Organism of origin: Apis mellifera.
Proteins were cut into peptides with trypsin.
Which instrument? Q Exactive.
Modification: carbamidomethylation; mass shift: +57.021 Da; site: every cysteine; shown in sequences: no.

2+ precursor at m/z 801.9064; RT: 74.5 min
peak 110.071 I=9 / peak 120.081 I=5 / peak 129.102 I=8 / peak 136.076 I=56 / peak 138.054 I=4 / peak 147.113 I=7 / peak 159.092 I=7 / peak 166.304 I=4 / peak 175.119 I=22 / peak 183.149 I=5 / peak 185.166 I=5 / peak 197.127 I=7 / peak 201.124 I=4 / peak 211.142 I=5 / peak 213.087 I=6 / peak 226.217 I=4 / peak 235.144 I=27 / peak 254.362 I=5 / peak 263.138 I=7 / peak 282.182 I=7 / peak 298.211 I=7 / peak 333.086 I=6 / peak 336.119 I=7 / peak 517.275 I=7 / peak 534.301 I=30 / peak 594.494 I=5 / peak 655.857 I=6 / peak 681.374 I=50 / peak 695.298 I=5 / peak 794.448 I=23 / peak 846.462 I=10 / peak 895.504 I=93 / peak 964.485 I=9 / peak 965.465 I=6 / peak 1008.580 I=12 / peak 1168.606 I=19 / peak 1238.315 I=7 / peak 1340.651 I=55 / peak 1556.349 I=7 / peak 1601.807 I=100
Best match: VYGDCITIFPVYR
How sure: confident
Runners-up: none in contention
PTMs: only the fixed ones | Chemical formula: C75H111N17O20S | Mass error: +4.4 ppm | Share of listed intensity explained: 64% | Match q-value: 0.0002 | Protein match: Carboxylic ester hydrolase (409801, A0A7M7R759) | Species: Apis mellifera | Observed mass: 1601.798 Da
Fragment matches: y1 = 175.119 | y4 = 534.301 | y5 = 681.374 | y6 = 794.448 | y7 = 895.504 | y8 = 1008.580 | y9 = 1168.606 | y11 = 1340.651 | b2 = 263.138 | y4-NH3 = 517.275 | a2 = 235.144 | int. PV = 197.127 | int. GDC = 333.086 | int. YGD = 336.119 | immonium F = 120.081 | immonium Y = 136.076